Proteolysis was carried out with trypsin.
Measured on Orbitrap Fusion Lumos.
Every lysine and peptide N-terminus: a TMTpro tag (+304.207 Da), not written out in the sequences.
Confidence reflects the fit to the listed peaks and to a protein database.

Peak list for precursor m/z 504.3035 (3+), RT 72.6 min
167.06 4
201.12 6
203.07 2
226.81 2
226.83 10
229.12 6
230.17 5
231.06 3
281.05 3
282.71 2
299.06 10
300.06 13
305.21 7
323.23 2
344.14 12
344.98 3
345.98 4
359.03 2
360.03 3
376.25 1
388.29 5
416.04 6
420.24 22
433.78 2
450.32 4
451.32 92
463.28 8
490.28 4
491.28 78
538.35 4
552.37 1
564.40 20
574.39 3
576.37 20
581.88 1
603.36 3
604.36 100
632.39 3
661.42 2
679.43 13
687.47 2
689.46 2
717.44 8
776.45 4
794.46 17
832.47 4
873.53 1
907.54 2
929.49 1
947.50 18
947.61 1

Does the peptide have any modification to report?
No, nothing to report.

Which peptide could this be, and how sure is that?
  DAIIDDLK: confident, 99%

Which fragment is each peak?
internal ID-CO at 201.12; internal DD-CO at 203.07; internal ID at 229.12; internal DD at 231.06; y2^2 at 282.71; cleaved tag at 305.21; internal IDD at 344.14; b1 at 420.24; y1 at 451.32; a2 at 463.28; b2 at 491.28; y2 at 564.40; a3 at 576.37; b3 at 604.36; y3-H2O at 661.42; y3 at 679.43; a4 at 689.46; b4 at 717.44; y4-H2O at 776.45; y4 at 794.46; b5 at 832.47; y5 at 907.54; b6-H2O at 929.49; b6 at 947.50

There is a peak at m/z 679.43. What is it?
mz=679.43; ion=y3; description=the last 3 residues (DLK), charge 1+

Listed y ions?
y1, y2, y3, y4 and y5.

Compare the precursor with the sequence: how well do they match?
Since the calculated m/z is 504.3039, the error works out to -0.8 ppm.